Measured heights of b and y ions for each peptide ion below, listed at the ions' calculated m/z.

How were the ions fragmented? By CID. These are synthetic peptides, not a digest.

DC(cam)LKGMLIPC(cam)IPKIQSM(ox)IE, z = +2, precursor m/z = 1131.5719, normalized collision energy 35
m/z 389.149 I 0.010 <b3>
m/z 574.265 I 0.010 <b5>
m/z 705.306 I 0.040 <b6>
m/z 818.390 I 0.090 <b7>
m/z 820.440 I 0.010 <b14^2>
m/z 844.943 I 0.010 <y14^2>
m/z 864.450 I 0.020 <y7>
m/z 884.470 I 0.020 <b15^2>
m/z 927.986 I 0.030 <b16^2>
m/z 931.474 I 0.600 <b8>
m/z 937.501 I 0.030 <y16^2>
m/z 961.502 I 0.220 <y8>
m/z 994.043 I 0.020 <y17^2>
m/z 1001.503 I 0.050 <b17^2>
m/z 1028.527 I 0.020 <b9>
m/z 1058.045 I 0.070 <b18^2>
m/z 1074.058 I 0.130 <y18^2>
m/z 1074.586 I 0.100 <y9>
m/z 1188.557 I 0.030 <b10>
m/z 1234.617 I 0.010 <y10>
m/z 1301.641 I 0.160 <b11>
m/z 1331.670 I 1.000 <y11>
m/z 1444.754 I 0.100 <y12>
m/z 1526.789 I 0.020 <b13>
m/z 1557.838 I 0.030 <y13>
m/z 1639.873 I 0.020 <b14>
m/z 1745.900 I 0.050 <y15>
m/z 1767.932 I 0.020 <b15>

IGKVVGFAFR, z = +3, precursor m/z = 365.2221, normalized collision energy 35
m/z 171.113 I 0.020 <b2>
m/z 175.119 I 0.010 <y1>
m/z 197.116 I 0.060 <y3^2>
m/z 199.642 I 0.010 <b4^2>
m/z 249.176 I 0.030 <b5^2>
m/z 270.650 I 0.120 <y4^2>
m/z 277.687 I 0.020 <b6^2>
m/z 299.208 I 0.060 <b3>
m/z 322.187 I 0.210 <y2>
m/z 351.221 I 0.080 <b7^2>
m/z 386.739 I 0.030 <b8^2>
m/z 393.224 I 0.400 <y3>
m/z 398.276 I 0.020 <b4>
m/z 462.277 I 0.130 <y8^2>
m/z 490.787 I 1.000 <y9^2>
m/z 497.345 I 0.060 <b5>
m/z 540.293 I 0.060 <y4>
m/z 554.366 I 0.070 <b6>
m/z 597.314 I 0.090 <y5>
m/z 696.383 I 0.030 <y6>
m/z 701.434 I 0.040 <b7>
m/z 795.451 I 0.030 <y7>

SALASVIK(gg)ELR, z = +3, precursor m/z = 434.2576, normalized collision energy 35
m/z 159.076 I 0.070 <b2>
m/z 175.119 I 0.010 <y1>
m/z 272.160 I 0.030 <b3>
m/z 288.203 I 0.020 <y2>
m/z 330.195 I 0.070 <y4^2>
m/z 343.198 I 0.010 <b4>
m/z 386.737 I 0.060 <y5^2>
m/z 417.246 I 0.050 <y3>
m/z 479.788 I 0.070 <y7^2>
m/z 515.306 I 0.230 <y8^2>
m/z 529.298 I 0.010 <b6>
m/z 571.848 I 1.000 <y9^2>
m/z 607.367 I 0.030 <y10^2>
m/z 642.382 I 0.010 <b7>
m/z 659.383 I 0.030 <y4>

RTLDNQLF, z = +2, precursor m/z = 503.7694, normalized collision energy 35
m/z 166.086 I 0.200 <y1>
m/z 279.170 I 0.080 <y2>
m/z 364.688 I 0.160 <b6^2>
m/z 371.240 I 0.020 <b3>
m/z 407.229 I 0.250 <y3>
m/z 421.230 I 1.000 <b7^2>
m/z 486.267 I 0.100 <b4>
m/z 521.272 I 0.010 <y4>
m/z 600.310 I 0.020 <b5>
m/z 728.369 I 0.430 <b6>
m/z 841.453 I 0.580 <b7>

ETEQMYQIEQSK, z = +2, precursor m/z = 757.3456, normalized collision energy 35
m/z 234.145 I 0.080 <y2>
m/z 360.140 I 0.020 <b3>
m/z 362.203 I 0.200 <y3>
m/z 488.199 I 0.040 <b4>
m/z 491.246 I 0.790 <y4>
m/z 577.779 I 0.110 <y9^2>
m/z 604.330 I 0.560 <y5>
m/z 619.239 I 0.180 <b5>
m/z 642.300 I 0.170 <y10^2>
m/z 692.824 I 0.060 <y11^2>
m/z 732.389 I 0.680 <y6>
m/z 782.303 I 0.110 <b6>
m/z 895.452 I 1.000 <y7>
m/z 910.361 I 0.130 <b7>
m/z 1023.445 I 0.290 <b8>
m/z 1026.492 I 0.460 <y8>
m/z 1152.488 I 0.180 <b9>
m/z 1154.551 I 0.190 <y9>
m/z 1280.546 I 0.170 <b10>
m/z 1283.594 I 0.050 <y10>
m/z 1367.578 I 0.060 <b11>

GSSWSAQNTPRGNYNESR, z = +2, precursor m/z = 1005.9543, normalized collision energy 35
m/z 391.194 I 0.069 <y3>
m/z 505.204 I 0.172 <b5>
m/z 546.763 I 0.069 <y9^2>
m/z 576.241 I 0.069 <b6>
m/z 597.286 I 0.069 <y10^2>
m/z 615.286 I 0.069 <b12^2>
m/z 654.308 I 0.172 <y11^2>
m/z 668.300 I 0.276 <y5>
m/z 704.300 I 0.069 <b7>
m/z 718.337 I 0.172 <y12^2>
m/z 753.856 I 0.241 <y13^2>
m/z 782.343 I 0.276 <y6>
m/z 797.372 I 0.241 <y14^2>
m/z 810.861 I 0.069 <b15^2>
m/z 818.343 I 0.103 <b8>
m/z 839.364 I 1.000 <y7>
m/z 875.382 I 0.069 <b16^2>
m/z 890.411 I 0.379 <y15^2>
m/z 918.898 I 0.138 <b17^2>
m/z 919.390 I 0.276 <b9>
m/z 933.927 I 0.241 <y16^2>
m/z 977.444 I 0.103 <y17^2>
m/z 1092.518 I 0.345 <y9>
m/z 1172.544 I 0.345 <b11>
m/z 1193.566 I 0.138 <y10>
m/z 1229.566 I 0.103 <b12>
m/z 1343.609 I 0.172 <b13>
m/z 1435.667 I 0.069 <y12>
m/z 1506.672 I 0.103 <b14>
m/z 1620.715 I 0.103 <b15>
m/z 1749.758 I 0.793 <b16>
m/z 1836.790 I 0.276 <b17>